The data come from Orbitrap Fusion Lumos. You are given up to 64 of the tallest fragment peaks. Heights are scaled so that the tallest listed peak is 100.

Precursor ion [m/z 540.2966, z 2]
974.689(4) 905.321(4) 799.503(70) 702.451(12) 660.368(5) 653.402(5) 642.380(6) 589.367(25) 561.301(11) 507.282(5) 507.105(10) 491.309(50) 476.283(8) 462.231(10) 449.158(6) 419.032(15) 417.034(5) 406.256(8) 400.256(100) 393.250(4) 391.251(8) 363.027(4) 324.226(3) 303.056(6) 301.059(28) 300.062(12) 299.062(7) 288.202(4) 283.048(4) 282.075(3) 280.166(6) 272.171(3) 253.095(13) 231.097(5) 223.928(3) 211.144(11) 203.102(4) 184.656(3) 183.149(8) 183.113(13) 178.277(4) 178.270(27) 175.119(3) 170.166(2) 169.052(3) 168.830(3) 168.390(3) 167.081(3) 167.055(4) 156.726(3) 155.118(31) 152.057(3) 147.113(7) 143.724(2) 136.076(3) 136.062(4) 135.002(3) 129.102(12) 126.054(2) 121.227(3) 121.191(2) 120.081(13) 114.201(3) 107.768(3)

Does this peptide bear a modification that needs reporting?
Yes, modified as follows: phosphorylation on S1.

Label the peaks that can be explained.
147.113 y1; 476.283 y4; 589.367 y5; 702.451 y6; 799.503 y7; 400.256 y7^2; 129.102 y1-H2O; 391.251 y7-H2O^2; 183.113 b2-H3PO4; 280.166 b3-H3PO4; 393.250 b4-H3PO4; 253.095 a2; 491.309 p-H3PO4^2; 183.149 int. IP-CO; 211.144 int. IP; 324.226 int. IPL; 653.402 int. PLLSNK

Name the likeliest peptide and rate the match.
S(+79.97)IPLLSNKK
Confidence: confident, 99%